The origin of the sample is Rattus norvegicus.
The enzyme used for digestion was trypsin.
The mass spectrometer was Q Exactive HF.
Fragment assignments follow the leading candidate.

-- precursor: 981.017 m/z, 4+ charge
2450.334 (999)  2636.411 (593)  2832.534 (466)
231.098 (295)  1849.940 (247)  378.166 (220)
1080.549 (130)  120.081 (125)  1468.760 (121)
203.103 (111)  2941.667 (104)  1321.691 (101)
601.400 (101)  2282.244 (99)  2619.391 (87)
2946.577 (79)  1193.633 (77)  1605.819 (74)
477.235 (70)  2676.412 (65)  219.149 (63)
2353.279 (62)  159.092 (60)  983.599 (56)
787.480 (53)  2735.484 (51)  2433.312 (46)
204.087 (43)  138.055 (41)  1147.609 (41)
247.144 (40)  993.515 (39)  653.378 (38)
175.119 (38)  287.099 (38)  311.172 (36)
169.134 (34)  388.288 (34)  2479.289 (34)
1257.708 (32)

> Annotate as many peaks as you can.
m/z 175.119: y1
m/z 653.378: y5
m/z 993.515: y8
m/z 1080.549: y9
m/z 1193.633: y10
m/z 1321.691: y11
m/z 1468.760: y12
m/z 1605.819: y13
m/z 1849.940: y15
m/z 2282.244: y16
m/z 2353.279: y17
m/z 2450.334: y18
m/z 2636.411: y19
m/z 2735.484: y20
m/z 2832.534: y21
m/z 2946.577: y22
m/z 231.098: b2
m/z 378.166: b3
m/z 477.235: b4
m/z 2433.312: y18-NH3
m/z 2619.391: y19-NH3
m/z 203.103: a2
m/z 219.149: internal FV-CO
m/z 247.144: internal FV
m/z 287.099: internal DNG
m/z 311.172: internal NPV
m/z 601.400: internal PAK(tmtpro)
m/z 787.480: internal WPAK(tmtpro)
m/z 983.599: internal PVWPAK(tmtpro)
m/z 120.081: imm. F
m/z 159.092: imm. W

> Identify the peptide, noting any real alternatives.
TEFVVDNGLNPVWPAK(tmtpro)PFHFQISNPEFAFLR
ID confidence: confident

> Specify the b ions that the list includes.
b2, b3 and b4.

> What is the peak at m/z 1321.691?
At m/z 1321.691 the ion is y11, which denotes the last 11 residues (QISNPEFAFLR), charge 1+.

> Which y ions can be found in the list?
y1, y5, y8, y9, y10, y11, y12, y13, y15, y16, y17, y18, y19, y20, y21 and y22.

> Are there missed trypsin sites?
Missed cleavages: none.